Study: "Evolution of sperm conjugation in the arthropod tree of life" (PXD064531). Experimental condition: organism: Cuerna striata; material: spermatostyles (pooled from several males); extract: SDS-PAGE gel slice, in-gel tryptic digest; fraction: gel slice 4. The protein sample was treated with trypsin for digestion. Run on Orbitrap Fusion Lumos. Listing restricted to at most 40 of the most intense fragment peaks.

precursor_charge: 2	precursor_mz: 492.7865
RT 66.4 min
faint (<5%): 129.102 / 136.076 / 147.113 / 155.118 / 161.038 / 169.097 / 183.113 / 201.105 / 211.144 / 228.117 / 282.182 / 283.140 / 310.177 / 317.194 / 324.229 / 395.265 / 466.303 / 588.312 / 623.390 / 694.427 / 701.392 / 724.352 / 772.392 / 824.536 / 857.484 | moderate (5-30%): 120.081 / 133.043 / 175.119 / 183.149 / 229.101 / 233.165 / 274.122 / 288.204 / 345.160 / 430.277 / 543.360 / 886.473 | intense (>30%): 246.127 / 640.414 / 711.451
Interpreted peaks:
* 175.119 = y1
* 317.194 = y3
* 430.277 = y4
* 543.360 = y5
* 640.414 = y6
* 711.451 = y7
* 824.536 = y8
* 274.122 = b2
* 345.160 = b3
* 623.390 = y6-17
* 694.427 = y7-17
* 133.043 = a1
* 246.127 = a2
* 169.097 = int. AP
* 183.149 = int. PI-28
* 211.144 = int. PI
* 282.182 = int. IAP
* 324.229 = int. PIL
* 395.265 = int. IAPI
* 466.303 = int. PILAA
Proposed sequence: C(cam)IAPILAAR 0.99
Mods: carbamidomethylation on C1
Elemental formula: C43H77N13O11S
Monoisotopic mass: 983.5586 Da
Bond coverage: 7 of 8
Neutral mass: 983.558 Da
Cleavage: one end was not made by the enzyme